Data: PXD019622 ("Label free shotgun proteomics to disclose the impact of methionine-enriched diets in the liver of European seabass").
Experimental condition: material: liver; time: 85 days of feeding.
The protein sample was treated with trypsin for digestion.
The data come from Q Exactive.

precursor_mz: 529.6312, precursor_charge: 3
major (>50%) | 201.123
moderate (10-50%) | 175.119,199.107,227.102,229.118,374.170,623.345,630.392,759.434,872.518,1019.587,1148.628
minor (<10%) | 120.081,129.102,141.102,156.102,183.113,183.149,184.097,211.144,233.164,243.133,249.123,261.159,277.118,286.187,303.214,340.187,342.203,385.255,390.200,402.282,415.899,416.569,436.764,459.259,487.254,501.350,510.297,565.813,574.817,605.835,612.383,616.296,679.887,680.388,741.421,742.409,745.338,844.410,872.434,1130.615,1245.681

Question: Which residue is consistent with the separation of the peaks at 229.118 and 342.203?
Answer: Gap: 113.085 | Match: leucine or isoleucine (L/I) | Residue mass: 113.084

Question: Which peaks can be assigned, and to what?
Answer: 175.119: y1 +R; 303.214: y2 +K; 402.282: y3 +V; 501.350: y4 +V; 630.392: y5 +E; 759.434: y6 +E; 872.518: y7 +L; 436.764: y7^2; 1019.587: y8 +F; 510.297: y8^2; 1148.628: y9 +E; 574.817: y9^2; 1245.681: y10 +P; 623.345: y10^2; 415.899: y10^3; 679.887: y11^2 +L; 229.118: b2 +DI; 342.203: b3 +L; 286.187: y2-NH3; 385.255: y3-NH3; 612.383: y5-H2O; 741.421: y6-H2O; 742.409: y6-NH3; 1130.615: y9-H2O; 565.813: y9-H2O^2; 201.123: a2; 183.149: int. LP-CO; 199.107: int. PE-CO; 211.144: int. LP; 227.102: int. PE; 233.164: int. FL-CO; 243.133: int. LE; 249.123: int. EF-CO; 261.159: int. FL; 277.118: int. EF; 340.187: int. LPE; 374.170: int. PEF; 390.200: int. EFL; 487.254: int. LPEF; 616.296: int. PEFLE; 745.338: int. PEFLEE; 120.081: immonium F; 680.388: y11^2 iso1

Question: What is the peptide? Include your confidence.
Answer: DILPEFLEEVVKR - firm